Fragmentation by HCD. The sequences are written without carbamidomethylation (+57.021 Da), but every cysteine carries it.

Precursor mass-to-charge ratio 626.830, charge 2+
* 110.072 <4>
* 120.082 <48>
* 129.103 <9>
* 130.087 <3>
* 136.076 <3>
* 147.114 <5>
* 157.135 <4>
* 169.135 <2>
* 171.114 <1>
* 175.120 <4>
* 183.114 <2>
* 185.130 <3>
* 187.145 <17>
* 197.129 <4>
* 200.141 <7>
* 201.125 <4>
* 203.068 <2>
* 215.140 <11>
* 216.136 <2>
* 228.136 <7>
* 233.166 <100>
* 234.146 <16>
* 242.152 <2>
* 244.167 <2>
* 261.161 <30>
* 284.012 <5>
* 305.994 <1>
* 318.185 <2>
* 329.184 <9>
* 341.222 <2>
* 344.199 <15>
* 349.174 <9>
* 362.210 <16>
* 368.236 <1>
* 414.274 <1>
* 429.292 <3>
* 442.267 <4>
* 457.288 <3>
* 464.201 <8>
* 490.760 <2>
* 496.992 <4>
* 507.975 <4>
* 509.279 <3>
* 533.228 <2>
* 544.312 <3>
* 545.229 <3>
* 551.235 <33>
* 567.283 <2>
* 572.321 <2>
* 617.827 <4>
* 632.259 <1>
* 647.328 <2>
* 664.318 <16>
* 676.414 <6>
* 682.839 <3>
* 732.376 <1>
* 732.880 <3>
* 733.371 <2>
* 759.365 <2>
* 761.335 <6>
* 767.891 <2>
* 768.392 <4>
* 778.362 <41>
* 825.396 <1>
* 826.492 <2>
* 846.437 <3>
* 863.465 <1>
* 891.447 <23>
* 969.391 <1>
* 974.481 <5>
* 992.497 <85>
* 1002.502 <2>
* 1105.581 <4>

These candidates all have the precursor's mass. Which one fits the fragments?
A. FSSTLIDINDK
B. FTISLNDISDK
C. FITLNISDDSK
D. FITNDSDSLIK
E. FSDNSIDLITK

Candidate C.

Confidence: 99%
Matched peaks: 120.082 is imm(F), 129.103 is y1-H2O, 130.087 is y1-NH3, 147.114 is y1, 183.114 is internal IS-H2O, 187.145 is internal IT-CO, 197.129 is internal IT-H2O, 200.141 is internal LN-CO, 201.125 is internal IS, 203.068 is internal SD, 215.140 is internal IT, 216.136 is y2-H2O, 228.136 is internal LN, 233.166 is a2, 234.146 is y2, 261.161 is b2, 329.184 is internal TLN, 341.222 is internal LNI, 344.199 is b3-H2O, 349.174 is y3, 362.210 is b3, 442.267 is internal ITLN, 457.288 is b4-H2O, 464.201 is y4, 533.228 is y5-H2O, 551.235 is y5, 617.827 is parent-H2O(2+), 664.318 is y6, 761.335 is y7-NH3, 778.362 is y7, 891.447 is y8, 974.481 is y9-H2O, 992.497 is y9, 1105.581 is y10